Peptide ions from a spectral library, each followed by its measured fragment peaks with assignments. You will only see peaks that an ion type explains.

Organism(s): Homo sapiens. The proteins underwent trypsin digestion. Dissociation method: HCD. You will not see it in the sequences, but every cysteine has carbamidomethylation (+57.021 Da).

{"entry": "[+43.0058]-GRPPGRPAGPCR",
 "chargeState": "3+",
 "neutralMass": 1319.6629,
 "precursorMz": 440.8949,
 "moz": [158.092,169.086,175.119,214.130,229.140,257.136,329.161,332.685,355.519,415.176,432.202,435.218,445.240,472.198,475.735,484.248,489.224,508.262,524.261,532.774,560.258,573.783,602.313,647.337,657.313,950.467],
 "I": [11,6,33,10,11,39,9,20,14,7,10,11,39,4,7,44,23,14,15,100,14,6,6,24,56,6],
 "ann": ["y1-NH3+","b3-NH3++","y1+","internal GR","a2+","b2+","y6++","b6++","y10+++","y3-NH3+","y3+","precursor-NH3+++","b9++","y4-NH3+","y9-NH3++","y9++","y4+","b5+","y10-NH3++","y10++","y5+","b11++","y11-NH3++","b6-NH3+","y6+","y9-NH3+"]}
Conf.: confident

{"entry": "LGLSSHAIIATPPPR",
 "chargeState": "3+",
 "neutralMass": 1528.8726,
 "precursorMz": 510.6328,
 "moz": [110.072,143.119,171.113,173.092,175.120,225.100,233.643,255.147,272.173,351.214,352.199,369.225,376.226,383.170,466.279,567.327,620.356,638.361,648.346,666.360,733.434,751.447,779.441,864.537,892.530,935.572,963.569],
 "I": [3,4,6,3,20,4,16,3,6,5,13,39,16,5,100,22,13,32,4,29,5,15,28,5,5,13,7],
 "ann": ["imm(H)","a2+","b2+","internal AT","y1+","internal SH","y4++","y2-NH3+","y2+","y3-H2O+","y3-NH3+","y3+","y7++","internal SSHA","y4+","y5+","y6-H2O+","y6+","b7-H2O+","b7+","y7-H2O+","y7+","b8+","y8+","b9+","y9+","b10+"]}
Conf.: confident

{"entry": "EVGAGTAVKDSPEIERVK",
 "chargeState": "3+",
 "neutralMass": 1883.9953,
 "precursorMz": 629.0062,
 "moz": [129.066,129.102,130.086,147.113,201.123,211.107,212.102,228.171,229.118,230.113,268.129,286.139,287.134,329.182,331.160,339.166,396.187,402.281,435.755,531.325,600.831,644.408,650.366,685.883,736.412,755.912,764.919,773.451,800.439,819.942,828.948,870.504,957.535,1055.545,1072.562,1200.657,1299.723],
 "I": [5,44,6,11,100,27,13,5,12,8,18,9,6,7,5,11,5,7,14,16,22,23,13,13,9,10,29,14,10,10,63,41,42,6,49,34,8],
 "ann": ["internal GA","y1-H2O+","y1-NH3+","y1+","a2+","b2-H2O+","internal AGT-H2O","y2-H2O+","b2+","internal AGT","b3-H2O+","b3+","internal GAGT","internal GTAV","internal KDS","b4-H2O+","b5-H2O+","y3+","y7++","y4+","y10++","y5+","y11++","y12++","y13++","y14-H2O++","y14++","y6+","y15++","y16-H2O++","y16++","y7+","y8+","y9-NH3+","y9+","y10+","y11+"]}
Conf.: confident

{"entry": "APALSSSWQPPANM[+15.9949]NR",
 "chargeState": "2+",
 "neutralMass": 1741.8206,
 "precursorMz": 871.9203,
 "moz": [141.103,169.098,240.135,282.183,325.225,353.220,369.215,440.252,509.274,718.332,751.387,798.362,815.386,863.416,879.445,910.442,928.456,943.444,1065.528,1129.526,1130.526,1216.556,1217.562,1303.598,1326.632,1390.621],
 "I": [4,11,15,7,8,7,3,8,4,8,33,4,100,3,8,8,16,13,4,7,8,8,9,11,4,12],
 "ann": ["a2+","b2+","b3+","internal PAL","a4+","b4+","internal PALS","b5+","b6-H2O+","y6+","y7-CH4SO+","y7-NH3+","y7+","precursor-NH3++","y8-CH4SO+","b9-H2O+","b9+","y8+","y9-CH4SO+","y9+","y9+ iso1","y10+","y10+ iso1","y11+","y12-CH4SO+","y12+"]}
Conf.: confident

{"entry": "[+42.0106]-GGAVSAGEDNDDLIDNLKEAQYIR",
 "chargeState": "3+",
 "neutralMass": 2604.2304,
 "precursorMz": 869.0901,
 "moz": [157.061,175.120,200.103,228.098,299.172,327.166,396.188,414.199,451.269,467.225,579.321,625.335,650.363,738.419,779.402,795.929,853.450,853.944,907.502,910.463,967.977,1023.978,1032.497,1051.998,1052.509,1061.010,1096.529,1131.045,1131.547,1134.631,1140.045,1189.588,1249.658,1362.744,1475.823],
 "I": [7,5,18,100,10,48,27,11,6,14,5,4,9,5,12,5,3,4,9,14,17,3,9,3,6,73,29,7,10,10,64,9,16,5,3],
 "ann": ["b2+","y1+","a3+","b3+","a4+","b4+","b5-H2O+","b5+","y3+","b6-H2O+","y4+","y10++","y5+","y12++","y6+","y13++","y14++","y14++ iso1","y7+","y15++","y16++","y17-NH3++","y17++","y18-H2O++","y18-NH3++","y18++","y19++","y20-H2O++","y20-H2O++ iso1","y9+","y20++","y21++","y10+","y11+","y12+"]}
Conf.: confident

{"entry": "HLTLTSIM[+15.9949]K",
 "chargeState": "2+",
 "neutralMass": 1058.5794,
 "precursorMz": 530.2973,
 "moz": [110.072,129.102,130.086,147.113,197.129,215.139,223.155,230.150,251.150,276.137,294.148,318.178,334.188,343.234,352.198,374.721,403.217,407.232,430.268,447.272,465.285,494.263,498.297,521.292,548.319,566.330,595.312,635.351,644.396,653.361,708.395,738.451,745.445,748.434,766.443,791.435,809.443,849.482,858.529,895.471,913.480,922.526],
 "I": [55,15,6,12,2,4,68,14,100,4,27,3,2,3,8,2,2,5,4,3,4,6,74,20,4,4,10,15,6,13,8,3,51,13,8,4,54,3,20,2,5,17],
 "ann": ["imm(H)","y1-H2O+","y1-NH3+","y1+","internal LT-H2O","internal LT","a2+","y2-CH4SO+","b2+","y2-H2O+","y2+","b6-H2O++","b3-H2O+","y3-CH4SO+","b3+","b7-H2O++","internal TLTS","y3+","y4-CH4SO+","b4-H2O+","b4+","y4+","precursor-CH4SO++","precursor-H2O++","b5-H2O+","b5+","y5+","b6-H2O+","y6-CH4SO+","b6+","y6+","a7+","y7-CH4SO+","b7-H2O+","b7+","y7-H2O+","y7+","b8-CH4SO+","y8-CH4SO+","b8-H2O+","b8+","y8+"]}
Conf.: confident